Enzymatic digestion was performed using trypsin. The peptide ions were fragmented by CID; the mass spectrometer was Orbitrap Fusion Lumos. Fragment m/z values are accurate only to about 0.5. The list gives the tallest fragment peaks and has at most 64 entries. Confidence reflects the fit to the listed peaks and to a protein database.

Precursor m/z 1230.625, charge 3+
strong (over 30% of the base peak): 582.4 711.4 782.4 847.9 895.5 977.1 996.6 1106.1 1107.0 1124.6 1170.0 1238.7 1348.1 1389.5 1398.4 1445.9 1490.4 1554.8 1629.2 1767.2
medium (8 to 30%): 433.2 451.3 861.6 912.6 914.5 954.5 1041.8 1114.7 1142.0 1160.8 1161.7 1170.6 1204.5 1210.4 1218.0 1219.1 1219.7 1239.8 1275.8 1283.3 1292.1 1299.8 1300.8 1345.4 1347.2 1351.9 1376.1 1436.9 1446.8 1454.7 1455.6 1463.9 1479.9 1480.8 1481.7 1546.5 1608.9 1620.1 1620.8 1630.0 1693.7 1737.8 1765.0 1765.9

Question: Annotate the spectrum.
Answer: 451.3 is y1 +K(tmtpro), 582.4 is y2 +M, 711.4 is y3 +E, 782.4 is y4 +A, 895.5 is y5 +L, 996.6 is y6 +T, 1124.6 is y7 +Q, 1238.7 is y8 +N, 1351.9 is y9 +L, 1479.9 is y10 +Q, 1608.9 is y11 +E, 1737.8 is y12 +E, 1629.2 is y22++, 433.2 is b1 +(tmtpro)-Q, 1436.9 is b7, 847.9 is b9++ +EE, 912.6 is b10++ +E, 977.1 is b11++ +E, 1041.8 is b12++ +E, 1106.1 is b13++ +E, 1170.0 is b14++ +Q, 1348.1 is b17++ +LNQ, 1398.4 is b18++ +T, 1454.7 is b19++ +L, 1490.4 is b20++ +A, 1554.8 is b21++ +E, 1445.9 is b19-H2O++, 1481.7 is b20-NH3++ or b20-H2O++, 1239.8 is y8 M+1, 1480.8 is y10 M+1

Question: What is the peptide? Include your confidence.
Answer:
1. (tmtpro)-QPSK(tmtpro)EEEEEEEEEQLNQTLAEMK(tmtpro) (99%)

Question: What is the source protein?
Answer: pre-rRNA 2'-O-ribose RNA methyltransferase FTSJ3 (FTSJ3, Q8IY81), residues 354 to 376.

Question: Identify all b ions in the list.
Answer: b1, b7, b9, b10, b11, b12, b13, b14, b17, b18, b19, b20 and b21.